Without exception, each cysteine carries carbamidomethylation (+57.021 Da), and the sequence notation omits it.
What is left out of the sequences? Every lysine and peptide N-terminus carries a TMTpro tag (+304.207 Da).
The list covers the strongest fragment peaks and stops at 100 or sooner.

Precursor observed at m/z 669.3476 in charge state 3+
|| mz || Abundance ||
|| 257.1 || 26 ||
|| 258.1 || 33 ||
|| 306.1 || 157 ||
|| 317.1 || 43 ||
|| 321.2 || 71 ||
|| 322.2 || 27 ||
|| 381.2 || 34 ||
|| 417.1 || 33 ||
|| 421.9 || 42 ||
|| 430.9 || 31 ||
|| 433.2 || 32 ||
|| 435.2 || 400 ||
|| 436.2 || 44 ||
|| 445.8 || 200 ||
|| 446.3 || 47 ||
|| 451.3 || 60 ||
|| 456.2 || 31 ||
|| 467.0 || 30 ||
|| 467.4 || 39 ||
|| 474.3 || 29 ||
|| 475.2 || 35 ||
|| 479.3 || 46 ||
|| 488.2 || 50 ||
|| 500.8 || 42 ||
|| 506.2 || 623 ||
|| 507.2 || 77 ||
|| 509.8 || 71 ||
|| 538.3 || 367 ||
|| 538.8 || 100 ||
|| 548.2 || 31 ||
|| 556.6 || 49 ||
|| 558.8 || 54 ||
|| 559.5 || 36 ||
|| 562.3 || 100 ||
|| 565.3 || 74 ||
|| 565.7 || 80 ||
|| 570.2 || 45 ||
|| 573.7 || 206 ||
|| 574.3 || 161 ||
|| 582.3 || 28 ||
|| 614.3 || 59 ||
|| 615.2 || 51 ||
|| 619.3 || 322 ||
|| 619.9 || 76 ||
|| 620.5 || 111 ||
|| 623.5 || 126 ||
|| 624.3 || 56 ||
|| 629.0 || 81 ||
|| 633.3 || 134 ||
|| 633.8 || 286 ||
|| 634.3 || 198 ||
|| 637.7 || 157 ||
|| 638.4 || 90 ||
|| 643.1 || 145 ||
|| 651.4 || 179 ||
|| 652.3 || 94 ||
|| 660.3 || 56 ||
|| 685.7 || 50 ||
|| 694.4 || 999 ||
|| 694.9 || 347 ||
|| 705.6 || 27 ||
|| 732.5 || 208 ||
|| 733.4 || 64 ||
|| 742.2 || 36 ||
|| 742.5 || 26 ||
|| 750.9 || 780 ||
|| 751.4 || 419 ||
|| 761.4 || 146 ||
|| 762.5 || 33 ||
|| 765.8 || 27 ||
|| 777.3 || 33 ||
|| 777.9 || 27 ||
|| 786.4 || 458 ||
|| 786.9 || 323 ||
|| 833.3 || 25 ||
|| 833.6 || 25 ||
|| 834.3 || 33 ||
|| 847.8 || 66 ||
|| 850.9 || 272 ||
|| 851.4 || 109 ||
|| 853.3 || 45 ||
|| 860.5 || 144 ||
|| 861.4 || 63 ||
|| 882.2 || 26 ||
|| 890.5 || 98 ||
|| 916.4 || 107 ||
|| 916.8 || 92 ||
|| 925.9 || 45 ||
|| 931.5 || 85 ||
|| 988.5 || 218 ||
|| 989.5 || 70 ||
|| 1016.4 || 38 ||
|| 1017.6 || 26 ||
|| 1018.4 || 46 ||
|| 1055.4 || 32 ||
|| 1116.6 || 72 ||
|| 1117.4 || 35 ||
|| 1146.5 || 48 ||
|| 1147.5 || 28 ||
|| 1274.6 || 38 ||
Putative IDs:
  QEAQEQGAQLIAEMR, 0.99
Molecular formula: C77[13C]7H141N23[15N]2O29S
Precursor mass error: -0.7 ppm
Bond coverage: 13 of 14
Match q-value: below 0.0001
Species: Streptomyces formicae
Measured neutral mass: 2005.021 Da
Order not shown by the fragments: Q1-E2
Peaks accounted for:
y2	306.1
y7²⁺	430.9
y3	435.2
y3 M+1	436.2
b5²⁺	445.8
y4-H2O	488.2
y4	506.2
y4 M+1	507.2
b7²⁺	538.3
y10²⁺	558.8
b2	562.3
b8²⁺	573.7
y5	619.3
y11²⁺	623.5
b9-H2O²⁺	629.0
b3	633.3
b9²⁺	637.7
b10²⁺	694.4
y6	732.5
b11²⁺	750.9
b4	761.4
b4 M+1	762.5
b12²⁺	786.4
b13²⁺	850.9
y7	860.5
y7 M+1	861.4
b5	890.5
b14²⁺	916.4
y8	931.5
y9	988.5
y9 M+1	989.5
b6	1018.4
y10	1116.6
y10 M+1	1117.4
b8	1146.5
b8 M+1	1147.5
b9	1274.6

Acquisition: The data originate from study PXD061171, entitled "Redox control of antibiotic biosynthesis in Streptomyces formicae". Derived from Streptomyces formicae. The sample: material: whole-cell biomass; medium: SFM agar; time: 5 days growth. The peptides result from digestion with trypsin. Tandem mass spectra were obtained on Orbitrap Eclipse by means of CID fragmentation. Fragment masses are of low resolution, good to about 0.5 m/z.